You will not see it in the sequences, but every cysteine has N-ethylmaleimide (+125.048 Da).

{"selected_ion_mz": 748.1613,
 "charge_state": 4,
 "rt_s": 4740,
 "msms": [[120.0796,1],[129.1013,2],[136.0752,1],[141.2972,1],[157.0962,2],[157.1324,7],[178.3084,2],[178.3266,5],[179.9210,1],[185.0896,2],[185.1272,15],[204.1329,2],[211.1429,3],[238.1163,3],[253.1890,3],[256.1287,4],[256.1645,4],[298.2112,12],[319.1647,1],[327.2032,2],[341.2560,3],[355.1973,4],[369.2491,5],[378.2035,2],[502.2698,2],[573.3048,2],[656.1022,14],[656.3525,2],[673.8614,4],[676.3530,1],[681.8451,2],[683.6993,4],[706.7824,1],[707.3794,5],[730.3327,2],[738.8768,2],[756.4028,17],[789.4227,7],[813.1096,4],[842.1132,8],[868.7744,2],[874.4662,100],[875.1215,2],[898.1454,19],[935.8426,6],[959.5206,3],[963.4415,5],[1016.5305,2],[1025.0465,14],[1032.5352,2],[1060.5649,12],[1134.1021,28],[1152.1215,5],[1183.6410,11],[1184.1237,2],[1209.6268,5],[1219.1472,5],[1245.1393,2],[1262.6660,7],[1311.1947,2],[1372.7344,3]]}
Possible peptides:
* IALAPSAVFAPRPPTQPFASIRPIGDDGK (90%)
Modifications: none
Theoretical neutral mass: 2988.6185 Da
Bonds covered: 13 of 28
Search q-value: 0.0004
Measured neutral mass: 2988.616 Da
Peak labels: immonium F = 120.0796, y1-H2O = 129.1013, a2 = 157.1324, b2 = 185.1272, y2 = 204.1329, int PI = 211.1429, int APS-H2O = 238.1163, int APS = 256.1287, int ALA = 256.1645, b3 = 298.2112, y3 = 319.1647, a4 = 341.2560, int PSAV = 355.1973, b4 = 369.2491, int PSAVFA = 573.3048, y26(4+) = 673.8614, y19(3+) = 683.6993, y20(3+) = 707.3794, y21(3+) = 756.4028, y22(3+) = 789.4227, y23(3+) = 813.1096, y24(3+) = 842.1132, y25(3+) = 874.4662, y26(3+) = 898.1454, y27(3+) = 935.8426, y28(3+) = 959.5206, y19-NH3(2+) = 1016.5305, y19(2+) = 1025.0465, y20(2+) = 1060.5649, y21(2+) = 1134.1021, y22(2+) = 1183.6410, y23(2+) = 1219.1472, y24(2+) = 1262.6660, y25(2+) = 1311.1947, y13 = 1372.7344

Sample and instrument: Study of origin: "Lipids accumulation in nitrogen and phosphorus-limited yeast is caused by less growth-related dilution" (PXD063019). Species listed for the study: Yarrowia lipolytica and Rhodotorula toruloides. Recorded for this sample: strain: IFO0880; material: cells; method: label-free data-dependent acquisition, Orbitrap Fusion Lumos. Proteins were cut into peptides with trypsin. Tandem mass spectra were obtained by HCD.